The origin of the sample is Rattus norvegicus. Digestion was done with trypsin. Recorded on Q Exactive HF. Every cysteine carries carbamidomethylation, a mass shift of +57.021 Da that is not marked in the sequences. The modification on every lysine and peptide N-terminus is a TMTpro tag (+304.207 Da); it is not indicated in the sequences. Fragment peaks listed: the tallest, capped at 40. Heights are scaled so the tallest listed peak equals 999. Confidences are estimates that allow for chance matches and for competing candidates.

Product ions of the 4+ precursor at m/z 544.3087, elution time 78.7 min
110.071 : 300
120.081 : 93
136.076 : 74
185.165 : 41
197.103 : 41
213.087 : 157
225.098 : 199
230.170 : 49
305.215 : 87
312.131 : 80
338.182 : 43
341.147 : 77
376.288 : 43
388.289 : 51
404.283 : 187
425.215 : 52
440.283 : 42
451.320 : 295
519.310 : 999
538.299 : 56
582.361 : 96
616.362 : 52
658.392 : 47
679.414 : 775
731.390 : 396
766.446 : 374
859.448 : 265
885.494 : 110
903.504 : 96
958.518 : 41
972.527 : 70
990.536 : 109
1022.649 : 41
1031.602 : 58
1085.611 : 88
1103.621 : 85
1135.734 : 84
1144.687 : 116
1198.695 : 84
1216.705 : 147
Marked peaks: 451.320 is y1 +K | 582.361 is y2 +M | 679.414 is y3 +P | 766.446 is y4 +S | 903.504 is y5 +H | 990.536 is y6 +S | 1103.621 is y7 +L | 1216.705 is y8 +I | 658.392 is y9(2+) +V | 404.283 is b1 +V | 519.310 is b2 +D | 616.362 is b3 +P | 731.390 is b4 +D | 859.448 is b5 +Q | 958.518 is b6 +V | 885.494 is y5-H2O | 972.527 is y6-H2O | 1085.611 is y7-H2O | 1198.695 is y8-H2O | 376.288 is a1 | 197.103 is int. SH-CO | 213.087 is int. DP | 225.098 is int. SH | 312.131 is int. SHS | 338.182 is int. LSH | 341.147 is int. PDQ | 425.215 is int. LSHS | 110.071 is imm. H | 305.215 is tag ion
Ranking: {"VDPDQVILSHSPMK": "99%"}
Mods: only the fixed ones
Formula: C84[13C]14H162N20[15N]4O28S
Matched intensity: 88%
Bond coverage: 13 of 13
Organism: Rattus norvegicus
Observed mass: 2173.206 Da
Stretches of unproven order: none